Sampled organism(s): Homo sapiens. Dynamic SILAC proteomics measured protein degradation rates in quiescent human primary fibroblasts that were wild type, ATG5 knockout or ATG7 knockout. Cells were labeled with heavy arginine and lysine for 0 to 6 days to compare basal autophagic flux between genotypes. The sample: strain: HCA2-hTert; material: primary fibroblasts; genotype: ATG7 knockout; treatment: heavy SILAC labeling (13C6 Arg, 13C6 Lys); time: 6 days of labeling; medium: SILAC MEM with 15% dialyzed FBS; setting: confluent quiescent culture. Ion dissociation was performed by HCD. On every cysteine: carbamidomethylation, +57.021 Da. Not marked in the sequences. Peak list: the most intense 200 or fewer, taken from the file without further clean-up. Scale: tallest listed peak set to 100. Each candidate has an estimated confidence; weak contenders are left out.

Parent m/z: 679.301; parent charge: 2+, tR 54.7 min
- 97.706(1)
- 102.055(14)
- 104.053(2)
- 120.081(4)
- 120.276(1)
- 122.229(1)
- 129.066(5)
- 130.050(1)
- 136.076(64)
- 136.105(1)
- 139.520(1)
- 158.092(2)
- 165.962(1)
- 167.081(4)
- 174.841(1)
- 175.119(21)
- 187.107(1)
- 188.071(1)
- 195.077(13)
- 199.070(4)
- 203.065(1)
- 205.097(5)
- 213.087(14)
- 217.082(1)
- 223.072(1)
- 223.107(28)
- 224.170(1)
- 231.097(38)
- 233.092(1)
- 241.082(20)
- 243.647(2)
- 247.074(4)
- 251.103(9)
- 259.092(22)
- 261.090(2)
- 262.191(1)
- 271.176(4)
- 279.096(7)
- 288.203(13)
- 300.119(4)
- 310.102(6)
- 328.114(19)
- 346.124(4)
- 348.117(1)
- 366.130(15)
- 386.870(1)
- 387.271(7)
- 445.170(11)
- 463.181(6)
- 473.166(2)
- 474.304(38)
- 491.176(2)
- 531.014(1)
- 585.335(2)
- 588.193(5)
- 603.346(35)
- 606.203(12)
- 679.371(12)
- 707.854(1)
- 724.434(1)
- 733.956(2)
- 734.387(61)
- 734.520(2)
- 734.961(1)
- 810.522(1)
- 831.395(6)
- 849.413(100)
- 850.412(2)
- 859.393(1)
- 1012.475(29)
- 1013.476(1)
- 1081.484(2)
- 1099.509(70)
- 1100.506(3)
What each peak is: 175.119: y1; 288.203: y2; 387.271: y3; 474.304: y4; 603.346: y5; 734.387: y6; 849.413: y7; 1012.475: y8; 1099.509: y9; 259.092: b2; 346.124: b3; 158.092: y1-NH3; 271.176: y2-NH3; 585.335: y5-H2O; 831.395: y7-H2O; 241.082: b2-H2O; 328.114: b3-H2O; 491.176: b4-H2O; 606.203: b5-H2O; 102.055: a1; 231.097: a2; 187.107: SV internal; 199.070: ES-H2O internal; 217.082: ES internal; 223.107: SY-CO internal; 233.092: SY-H2O internal; 247.074: DM internal; 251.103: SY internal; 261.090: ME internal; 279.096: YD internal; 348.117: SYD-H2O internal; 366.130: SYD internal; 104.053: immonium M; 136.076: immonium Y; 850.412: y7+i; 1013.476: y8+i; 1100.506: y9+i
Call: EESYDMESVLR 99%
Calculated monoisotopic mass: 1356.5867 Da; Source protein: Serpin B6 (SERPINB6, P35237); Protein's organism: Homo sapiens; Precursor neutral mass: 1356.587 Da